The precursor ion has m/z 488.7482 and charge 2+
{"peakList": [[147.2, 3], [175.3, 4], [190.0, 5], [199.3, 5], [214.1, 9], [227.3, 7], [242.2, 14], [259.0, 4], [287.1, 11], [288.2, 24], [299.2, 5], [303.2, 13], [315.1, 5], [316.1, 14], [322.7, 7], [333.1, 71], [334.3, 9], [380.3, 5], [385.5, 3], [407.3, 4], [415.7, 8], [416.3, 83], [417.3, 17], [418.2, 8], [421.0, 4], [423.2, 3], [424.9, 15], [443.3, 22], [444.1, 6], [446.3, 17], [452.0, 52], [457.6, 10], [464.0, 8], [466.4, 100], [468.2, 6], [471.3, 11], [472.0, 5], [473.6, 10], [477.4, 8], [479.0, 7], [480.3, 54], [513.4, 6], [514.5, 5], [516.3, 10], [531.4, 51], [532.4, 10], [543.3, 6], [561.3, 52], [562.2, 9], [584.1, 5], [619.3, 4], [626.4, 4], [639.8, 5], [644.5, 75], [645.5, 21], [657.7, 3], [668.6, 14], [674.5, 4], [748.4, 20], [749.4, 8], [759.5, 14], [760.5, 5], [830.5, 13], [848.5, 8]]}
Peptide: (cam)-C(cam)DIDIRK
Confidence in the match: fairly confident
Precursor error: +1.1 ppm | Matched intensity: 48% | Bond coverage: 6 of 6 | Order not fixed by the main ion series: none
Assigned peaks: 147.2 [y1]; 303.2 [y2]; 315.1 [b2-H2O]; 316.1 [b2-NH3]; 333.1 [b2]; 380.3 [y6 2+]; 416.3 [y3]; 417.3 [y3 isotope]; 446.3 [b3]; 513.4 [y4-H2O]; 531.4 [y4]; 532.4 [y4 isotope]; 543.3 [b4-H2O]; 561.3 [b4]; 562.2 [b4 isotope]; 626.4 [y5-H2O]; 644.5 [y5]; 645.5 [y5 isotope]; 674.5 [b5]; 759.5 [y6]; 760.5 [y6 isotope]; 830.5 [b6]

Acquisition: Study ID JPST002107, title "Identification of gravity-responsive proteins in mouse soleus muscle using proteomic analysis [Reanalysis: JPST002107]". The biological source of the sample is Mus musculus. Cleaved with trypsin. The peptide ions were fragmented by CID; the mass spectrometer was LTQ Orbitrap Elite. Fragment tolerance: 0.5 m/z.